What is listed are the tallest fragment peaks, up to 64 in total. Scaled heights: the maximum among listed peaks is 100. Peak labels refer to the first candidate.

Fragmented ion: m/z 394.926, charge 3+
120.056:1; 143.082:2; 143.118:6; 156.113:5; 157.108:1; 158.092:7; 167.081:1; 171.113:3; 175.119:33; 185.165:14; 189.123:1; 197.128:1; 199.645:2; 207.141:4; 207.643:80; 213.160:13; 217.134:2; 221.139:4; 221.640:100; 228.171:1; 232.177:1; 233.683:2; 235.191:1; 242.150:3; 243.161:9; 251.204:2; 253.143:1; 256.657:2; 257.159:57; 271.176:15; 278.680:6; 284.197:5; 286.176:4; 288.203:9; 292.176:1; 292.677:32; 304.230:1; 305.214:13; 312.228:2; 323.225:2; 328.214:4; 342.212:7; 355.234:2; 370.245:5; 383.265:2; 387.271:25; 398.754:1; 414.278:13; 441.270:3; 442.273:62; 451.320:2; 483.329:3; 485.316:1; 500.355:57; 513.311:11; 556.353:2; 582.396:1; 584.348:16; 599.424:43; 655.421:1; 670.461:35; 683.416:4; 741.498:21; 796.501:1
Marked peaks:
mz,ion
175.119,y1 +R
288.203,y2 +L
387.271,y3 +V
500.355,y4 +L
599.424,y5 +V
670.461,y6 +A
741.498,y7 +A
442.273,b1 +(tmtpro)-H
221.640,b1^2+
513.311,b2 +A
257.159,b2^2+
584.348,b3 +A
292.677,b3^2+
683.416,b4 +V
342.212,b4^2+
796.501,b5 +L
398.754,b5^2+
157.108,y1-18
158.092,y1-17
271.176,y2-17
370.245,y3-17
483.329,y4-17
582.396,y5-17
414.278,a1
485.316,a2
556.353,a3
655.421,a4
143.082,internal-AA
143.118,internal-AV-28
171.113,internal-AV
185.165,internal-VL-28
213.160,internal-VL
242.150,internal-AAV
284.197,internal-AVL
312.228,internal-VLV
355.234,internal-AAVL
383.265,internal-AVLV
305.214,cleaved tag
Best candidate: (tmtpro)-HAAVLVLR
Assignment confidence: 0.99
Theoretical neutral mass: 1181.7569 Da
Cleavages seen: 7 of 7
Protein's organism: Mus musculus
Precursor neutral mass: 1181.756 Da
Residues the ladder does not order: none

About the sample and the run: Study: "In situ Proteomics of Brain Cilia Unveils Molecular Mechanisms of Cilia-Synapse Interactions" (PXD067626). The sample is from Mus musculus. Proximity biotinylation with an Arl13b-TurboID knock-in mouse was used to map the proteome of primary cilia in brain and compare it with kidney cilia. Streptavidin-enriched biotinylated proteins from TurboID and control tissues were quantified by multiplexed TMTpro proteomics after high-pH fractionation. Sample details: extract: streptavidin-enriched biotinylated proteins; fraction: fraction 11. The protein sample was treated with trypsin for digestion. Peptides were fragmented with HCD.